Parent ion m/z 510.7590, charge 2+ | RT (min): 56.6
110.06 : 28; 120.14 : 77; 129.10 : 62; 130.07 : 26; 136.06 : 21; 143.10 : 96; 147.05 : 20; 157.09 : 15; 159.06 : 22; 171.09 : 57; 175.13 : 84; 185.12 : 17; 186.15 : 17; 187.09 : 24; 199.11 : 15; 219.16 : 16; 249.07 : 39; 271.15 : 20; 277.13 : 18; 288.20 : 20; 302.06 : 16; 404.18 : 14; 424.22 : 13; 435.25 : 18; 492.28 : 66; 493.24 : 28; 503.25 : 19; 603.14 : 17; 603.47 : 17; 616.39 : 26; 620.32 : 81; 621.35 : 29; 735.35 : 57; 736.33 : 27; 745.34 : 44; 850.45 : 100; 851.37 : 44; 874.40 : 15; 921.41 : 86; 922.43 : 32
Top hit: VADDQGFLR (confidence 99%)
PTMs: none; Calculated monoisotopic mass: 1019.5036 Da; Intensity explained: 65%; Backbone bonds with an ion: 8 of 8; Source protein: Ferric enterobactin-binding periplasmic protein FepB (fepB, P0AEL6); Residues: 79-87; Taxon: Escherichia coli; Neutral mass: 1019.503 Da
Fragment annotation: {"120.14": "Imm-F", "143.10": "a2", "157.09": "y1-H2O", "171.09": "b2", "175.13": "y1", "271.15": "y2-NH3", "288.20": "y2", "435.25": "y3", "492.28": "y4", "493.24": "y4 isotope", "620.32": "y5", "621.35": "y5 isotope", "735.35": "y6", "736.33": "y6 isotope", "850.45": "y7", "851.37": "y7 isotope", "921.41": "y8", "922.43": "y8 isotope"}

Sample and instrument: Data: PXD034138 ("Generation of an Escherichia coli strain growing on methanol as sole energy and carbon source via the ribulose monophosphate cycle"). Sample source (organism): Escherichia coli. Proteolysis: trypsin. MS instrument: Orbitrap Fusion Lumos. Fragments were measured at unit resolution, so match them within 0.5 m/z.